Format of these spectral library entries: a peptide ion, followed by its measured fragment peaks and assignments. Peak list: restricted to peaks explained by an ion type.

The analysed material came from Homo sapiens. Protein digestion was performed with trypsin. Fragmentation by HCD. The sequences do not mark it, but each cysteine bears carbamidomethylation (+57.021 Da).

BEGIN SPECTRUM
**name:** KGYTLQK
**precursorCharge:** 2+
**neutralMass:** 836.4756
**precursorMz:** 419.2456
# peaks
129.103;808 (y1-H2O)
130.087;184 (y1-NH3)
136.076;34 (immonium Y)
147.113;302 (y1)
168.114;14 (b2-H2O)
169.098;47 (b2-NH3)
186.125;33 (b2)
215.140;16 (TL internal)
242.151;29 (LQ internal)
257.161;79 (y2-H2O)
258.145;128 (y2-NH3)
265.119;15 (YT internal)
275.172;98 (y2)
304.130;49 (GYT-H2O internal)
322.140;73 (GYT internal)
331.177;18 (b3-H2O)
332.159;35 (b3-NH3)
343.198;28 (TLQ internal)
349.189;29 (b3)
388.257;57 (y3)
410.241;15 (p-H2O(2+))
410.733;269 (p-NH3(2+))
432.227;48 (b4-H2O)
433.211;41 (b4-NH3)
435.224;40 (GYTL internal)
450.235;41 (b4)
489.305;90 (y4)
506.263;12 (YTLQ internal)
535.322;22 (a5)
546.298;58 (b5-NH3)
563.322;157 (b5)
652.368;129 (y5)
673.369;37 (b6-H2O)
674.354;122 (b6-NH3)
691.379;130 (b6)
709.389;1000 (y6)
END SPECTRUM
ID confidence: very strong, 99%

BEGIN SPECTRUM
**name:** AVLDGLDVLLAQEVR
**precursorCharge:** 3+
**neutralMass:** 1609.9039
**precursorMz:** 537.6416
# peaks
143.118;469 (a2)
171.112;257 (b2)
175.119;115 (y1)
185.127;25 (LA internal)
199.180;38 (LL-CO internal)
200.102;24 (AQ internal)
201.123;26 (LD-CO internal)
213.159;26 (VL internal)
227.173;27 (LL internal)
229.118;38 (LD internal)
274.186;241 (y2)
284.196;26 (b3)
286.140;235 (LDG internal)
328.187;37 (VLD internal)
385.209;107 (VLDG internal)
401.166;117 (DGLD internal)
403.229;123 (y3)
456.245;43 (b5)
514.256;133 (y4-NH3)
531.288;488 (y4)
602.324;1000 (y5)
684.357;127 (b7)
715.408;852 (y6)
783.428;110 (b8)
828.485;255 (y7)
896.507;39 (b9)
1042.579;114 (y9)
END SPECTRUM
ID confidence: very strong, 99%

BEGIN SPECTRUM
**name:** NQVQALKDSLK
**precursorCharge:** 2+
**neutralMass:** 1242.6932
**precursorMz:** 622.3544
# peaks
101.071;35 (immonium Q)
129.102;153 (y1-H2O)
130.086;97 (y1-NH3)
147.113;208 (y1)
185.127;58 (AL internal)
215.115;30 (a2)
225.098;30 (b2-H2O)
226.082;354 (b2-NH3)
228.134;70 (QV internal)
243.109;1000 (b2)
260.197;32 (y2)
325.150;32 (b3-NH3)
342.177;349 (b3)
347.229;127 (y3)
444.245;36 (y4-H2O)
462.254;159 (y4)
501.300;96 (y9(2+))
541.275;27 (b5)
556.325;37 (y10-H2O(2+))
556.820;105 (y10-NH3(2+))
565.333;26 (y10(2+))
565.835;32 (y10(2+)+i)
590.351;98 (y5)
613.347;26 (p-H2O(2+))
613.842;192 (p-NH3(2+))
703.433;110 (y6)
774.474;367 (y7)
884.520;59 (y8-H2O)
885.506;195 (y8-NH3)
902.531;514 (y8)
1001.599;572 (y9)
END SPECTRUM
ID confidence: very strong, 99%